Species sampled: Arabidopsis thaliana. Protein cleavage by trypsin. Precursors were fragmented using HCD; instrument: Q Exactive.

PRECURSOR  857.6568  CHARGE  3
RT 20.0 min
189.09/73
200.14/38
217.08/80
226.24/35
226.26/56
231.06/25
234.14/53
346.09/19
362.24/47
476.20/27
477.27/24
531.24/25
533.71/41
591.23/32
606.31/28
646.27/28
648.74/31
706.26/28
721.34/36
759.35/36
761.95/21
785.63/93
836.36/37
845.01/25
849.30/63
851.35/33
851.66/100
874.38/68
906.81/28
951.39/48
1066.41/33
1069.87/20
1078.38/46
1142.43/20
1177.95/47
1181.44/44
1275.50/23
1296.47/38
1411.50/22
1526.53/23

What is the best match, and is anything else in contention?
SEAKDDLDGNDDDDDDDDEDKSK - 99%

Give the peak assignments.
a2 189.09, int. AK 200.14, b2 217.08, int. DD 231.06, y2 234.14, int. DDD 346.09, y3 362.24, y8^2 476.20, y4 477.27, b5 531.24, y9^2 533.71, y10^2 591.23, y5 606.31, b6 646.27, y11^2 648.74, y12^2 706.26, y6 721.34, b7 759.35, y20^3 761.95, y21^3 785.63, y7 836.36, y15^2 849.30, precursor-18^3 851.66, b8 874.38, y16^2 906.81, y8 951.39, y9 1066.41, y19-17^2 1069.87, y19^2 1078.38, y20^2 1142.43, y21^2 1177.95, y10 1181.44, b12 1275.50, y11 1296.47, y12 1411.50, y13 1526.53